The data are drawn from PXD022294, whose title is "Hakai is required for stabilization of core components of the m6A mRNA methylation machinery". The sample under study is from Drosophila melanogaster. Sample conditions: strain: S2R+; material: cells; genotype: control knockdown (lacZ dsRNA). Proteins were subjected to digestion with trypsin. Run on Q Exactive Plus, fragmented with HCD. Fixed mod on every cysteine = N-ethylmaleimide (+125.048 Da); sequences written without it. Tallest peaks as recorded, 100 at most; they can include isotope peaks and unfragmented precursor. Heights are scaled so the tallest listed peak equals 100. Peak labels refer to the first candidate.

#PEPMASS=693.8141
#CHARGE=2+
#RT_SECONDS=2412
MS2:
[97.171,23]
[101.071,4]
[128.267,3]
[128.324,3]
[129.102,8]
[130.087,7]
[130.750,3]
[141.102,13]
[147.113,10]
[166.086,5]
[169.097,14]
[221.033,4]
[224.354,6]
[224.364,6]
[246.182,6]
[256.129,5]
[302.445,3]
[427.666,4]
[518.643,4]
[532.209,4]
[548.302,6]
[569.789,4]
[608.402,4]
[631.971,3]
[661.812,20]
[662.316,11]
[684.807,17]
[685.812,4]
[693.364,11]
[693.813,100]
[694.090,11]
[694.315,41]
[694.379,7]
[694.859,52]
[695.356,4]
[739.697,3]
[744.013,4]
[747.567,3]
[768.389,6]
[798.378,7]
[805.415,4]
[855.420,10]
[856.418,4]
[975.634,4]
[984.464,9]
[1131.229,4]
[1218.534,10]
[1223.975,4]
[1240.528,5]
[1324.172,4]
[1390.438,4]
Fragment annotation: y1-H2O 129.10, y1-NH3 130.09, a2 141.10, y1 147.11, b2 169.10, y2 246.18, b3 256.13, b5 532.21, y6 548.30, parent-CH4SO++ 661.81, parent-CH4SO++ 13C 662.32, parent-H2O++ 684.81, parent++ 693.81, parent++ 13C 694.32, y8 768.39, y9 855.42, y9 13C 856.42, y10 984.46, y12 1218.53, b13 1240.53
Proposed peptide: PASM[Oxidation]ESGYGSSAVK
Assignment confidence: 99%
Modified residues: oxidation on M4; Elemental formula: C57H91N15O23S; Mass error: +0.3 ppm; Cleavages seen: 8 of 13; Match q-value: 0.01; Protein match: Kismet, isoform C (kis, B7Z002); Taxon: Drosophila melanogaster; Residues the ladder does not order: P1-A2, G7-Y8, G9-A12